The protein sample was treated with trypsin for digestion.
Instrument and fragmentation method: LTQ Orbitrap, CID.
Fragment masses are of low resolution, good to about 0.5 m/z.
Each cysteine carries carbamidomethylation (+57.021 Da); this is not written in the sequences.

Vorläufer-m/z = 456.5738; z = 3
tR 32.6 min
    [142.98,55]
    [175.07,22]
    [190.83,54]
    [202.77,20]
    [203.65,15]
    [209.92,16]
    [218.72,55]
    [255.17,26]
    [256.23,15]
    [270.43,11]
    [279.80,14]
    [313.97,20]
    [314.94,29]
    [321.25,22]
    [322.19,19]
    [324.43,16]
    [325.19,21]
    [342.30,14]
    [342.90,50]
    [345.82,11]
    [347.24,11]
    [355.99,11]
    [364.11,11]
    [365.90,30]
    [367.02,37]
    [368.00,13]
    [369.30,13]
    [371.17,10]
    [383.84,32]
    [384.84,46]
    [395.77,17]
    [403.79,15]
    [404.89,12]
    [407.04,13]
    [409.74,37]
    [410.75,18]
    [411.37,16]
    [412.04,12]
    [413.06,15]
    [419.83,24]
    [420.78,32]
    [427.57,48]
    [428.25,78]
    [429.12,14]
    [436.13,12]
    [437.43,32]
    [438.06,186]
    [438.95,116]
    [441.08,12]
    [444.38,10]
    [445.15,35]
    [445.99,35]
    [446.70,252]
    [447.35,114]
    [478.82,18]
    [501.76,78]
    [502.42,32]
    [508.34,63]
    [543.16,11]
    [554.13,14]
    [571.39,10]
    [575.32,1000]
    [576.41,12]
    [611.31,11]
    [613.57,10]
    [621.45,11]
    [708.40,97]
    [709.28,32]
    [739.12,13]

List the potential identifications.
SMFLM(ox)LAPKADK [very high, 98%]

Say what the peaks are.
501.76 is y9²⁺, 575.32 is y10²⁺

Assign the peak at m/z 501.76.
The peak at m/z 501.76 comes from y9²⁺, that is, the last 9 residues (LMLAPKADK), charge 2+.